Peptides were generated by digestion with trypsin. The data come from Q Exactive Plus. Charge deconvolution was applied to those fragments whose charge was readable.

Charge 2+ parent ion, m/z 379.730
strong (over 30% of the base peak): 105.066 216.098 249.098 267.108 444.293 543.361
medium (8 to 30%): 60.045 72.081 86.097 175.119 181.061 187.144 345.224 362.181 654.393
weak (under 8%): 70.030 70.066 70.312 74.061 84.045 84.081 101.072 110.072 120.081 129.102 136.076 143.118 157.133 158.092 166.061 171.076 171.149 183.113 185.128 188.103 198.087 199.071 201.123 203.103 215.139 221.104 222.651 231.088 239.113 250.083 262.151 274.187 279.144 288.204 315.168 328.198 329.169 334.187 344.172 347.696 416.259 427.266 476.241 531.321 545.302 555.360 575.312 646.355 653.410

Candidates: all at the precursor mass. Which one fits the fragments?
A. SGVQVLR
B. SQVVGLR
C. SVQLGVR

It is B, SQVVGLR. Match counts for b and y ions: 2 for A, 8 for B and 5 for C.

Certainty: very strong, 98%
Peak annotations: 60.045 a1 | 72.081 imm(V) | 84.045 imm(Q-17) | 86.097 imm(L/I) | 101.072 imm(Q) | 158.092 y1-17 | 175.119 y1 | 188.103 a2 | 198.087 b2-18 | 199.071 b2-17 | 216.098 b2 | 222.651 y4^2+ | 288.204 y2 | 315.168 b3 | 328.198 y3-17 | 345.224 y3 | 427.266 y4-17 | 444.293 y4 | 543.361 y5 | 654.393 y6-17